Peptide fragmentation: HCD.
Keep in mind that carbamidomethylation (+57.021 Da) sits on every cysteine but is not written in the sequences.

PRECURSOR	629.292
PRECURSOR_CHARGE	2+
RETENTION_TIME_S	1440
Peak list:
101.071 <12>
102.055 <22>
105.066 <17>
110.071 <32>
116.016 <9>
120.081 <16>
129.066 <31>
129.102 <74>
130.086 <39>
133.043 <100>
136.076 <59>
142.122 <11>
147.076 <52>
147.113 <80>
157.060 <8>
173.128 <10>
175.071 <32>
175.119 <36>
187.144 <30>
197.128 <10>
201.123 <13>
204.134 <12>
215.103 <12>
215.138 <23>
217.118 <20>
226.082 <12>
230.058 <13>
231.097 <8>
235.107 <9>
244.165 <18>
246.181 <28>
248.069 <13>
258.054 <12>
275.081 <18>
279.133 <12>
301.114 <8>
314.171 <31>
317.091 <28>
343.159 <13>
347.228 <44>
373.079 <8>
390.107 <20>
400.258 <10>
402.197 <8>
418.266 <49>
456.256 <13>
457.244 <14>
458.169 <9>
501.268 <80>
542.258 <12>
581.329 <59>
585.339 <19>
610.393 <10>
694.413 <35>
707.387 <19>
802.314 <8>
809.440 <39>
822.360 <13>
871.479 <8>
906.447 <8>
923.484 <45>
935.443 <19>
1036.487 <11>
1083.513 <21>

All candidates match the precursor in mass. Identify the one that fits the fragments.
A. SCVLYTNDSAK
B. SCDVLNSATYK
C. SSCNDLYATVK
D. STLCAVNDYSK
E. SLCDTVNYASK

The peptide is SSCNDLYATVK (C). Matched b and y ions by option: 2 for A, 2 for B, 11 for C, 1 for D and 2 for E.

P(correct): 99%
Labelled peaks: 129.102 y1-H2O; 130.086 y1-NH3; 133.043 Imm-C(cam); 136.076 Imm-Y; 147.076 a2; 147.113 y1; 157.060 b2-H2O; 173.128 int. TV-CO; 175.071 b2; 201.123 int. TV; 230.058 int. SC-H2O; 235.107 int. YA; 246.181 y2; 248.069 int. SC; 275.081 int. CN; 317.091 b3-H2O; 343.159 int. NDL; 347.228 y3; 390.107 int. CND; 400.258 y4-H2O; 418.266 y4; 542.258 y9^2; 581.329 y5; 694.413 y6; 809.440 y7; 906.447 y8-NH3; 923.484 y8; 1083.513 y9